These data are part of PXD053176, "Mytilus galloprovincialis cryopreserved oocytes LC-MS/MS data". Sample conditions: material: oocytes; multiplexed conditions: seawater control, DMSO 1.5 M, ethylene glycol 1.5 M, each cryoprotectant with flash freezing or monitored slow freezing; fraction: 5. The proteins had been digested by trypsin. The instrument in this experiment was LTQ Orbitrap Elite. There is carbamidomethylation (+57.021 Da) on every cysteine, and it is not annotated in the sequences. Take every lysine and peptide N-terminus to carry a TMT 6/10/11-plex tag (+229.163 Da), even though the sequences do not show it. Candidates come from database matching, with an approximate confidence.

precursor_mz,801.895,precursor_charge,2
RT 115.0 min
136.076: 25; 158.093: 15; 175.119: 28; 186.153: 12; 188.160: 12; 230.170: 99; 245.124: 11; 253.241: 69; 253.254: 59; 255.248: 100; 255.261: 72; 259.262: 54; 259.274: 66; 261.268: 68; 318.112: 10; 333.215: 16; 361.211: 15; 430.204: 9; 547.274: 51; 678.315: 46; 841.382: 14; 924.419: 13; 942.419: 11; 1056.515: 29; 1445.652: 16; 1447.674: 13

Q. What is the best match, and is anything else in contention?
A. MADMYTTLNASR (99%)

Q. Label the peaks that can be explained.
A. whole tag at 230.170 | b3 at 547.274 | b4 at 678.315 | y9 at 1056.515 | y1 at 175.119 | Y immonium at 136.076 | a1 at 333.215 | b1 at 361.211 | y1-17 at 158.093 | b5 at 841.382 | b6-18 at 924.419 | y2-17 at 245.124 | b6 at 942.419 | internal ADM at 318.112 | y4-17 at 430.204